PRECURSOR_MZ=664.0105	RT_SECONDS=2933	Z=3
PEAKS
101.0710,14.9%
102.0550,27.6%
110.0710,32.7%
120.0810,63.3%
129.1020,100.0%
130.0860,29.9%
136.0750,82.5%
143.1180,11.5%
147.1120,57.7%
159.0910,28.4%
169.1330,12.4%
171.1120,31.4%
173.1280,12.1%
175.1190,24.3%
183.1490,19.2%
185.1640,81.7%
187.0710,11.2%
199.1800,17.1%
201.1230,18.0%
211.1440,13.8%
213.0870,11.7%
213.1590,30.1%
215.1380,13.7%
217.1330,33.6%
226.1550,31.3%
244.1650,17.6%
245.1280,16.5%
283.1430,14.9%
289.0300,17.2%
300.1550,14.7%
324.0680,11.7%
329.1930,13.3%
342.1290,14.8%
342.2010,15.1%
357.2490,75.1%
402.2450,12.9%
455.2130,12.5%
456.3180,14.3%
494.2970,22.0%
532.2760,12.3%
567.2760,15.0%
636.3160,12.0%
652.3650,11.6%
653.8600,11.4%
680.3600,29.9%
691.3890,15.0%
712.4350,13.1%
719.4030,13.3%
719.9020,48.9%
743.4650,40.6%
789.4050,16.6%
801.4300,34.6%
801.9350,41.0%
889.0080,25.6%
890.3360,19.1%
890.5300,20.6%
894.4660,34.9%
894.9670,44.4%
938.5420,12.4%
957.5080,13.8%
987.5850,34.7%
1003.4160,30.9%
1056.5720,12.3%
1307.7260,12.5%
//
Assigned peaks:
immonium E 102.0550
immonium F 120.0810
y1-H2O 129.1020
y1-NH3 130.0860
y1 147.1120
b2 324.0680
internal-PDE 342.1290
y3 357.2490
internal-PDEL 455.2130
y4 456.3180
y9²⁺ 494.2970
internal-PFSTV 532.2760
internal-PKPDE 567.2760
internal-PKPDEL 680.3600
y7 743.4650
b7 890.3360
y8 890.5300
y9 987.5850
b8 1003.4160
Peptide: TC(+119.00)PKPDELPFSTVVPLK
Chance of being right: 90%
Modified residues: cysteinylation on C2
Elemental formula: C89H144N20O27S2
Calculated monoisotopic mass: 1988.9951 Da
Precursor mass error: +7.3 ppm
Backbone bonds with an ion: 8 of 16
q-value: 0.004

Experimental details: Proteolysis: trypsin. These spectra were measured on Q Exactive HF-X.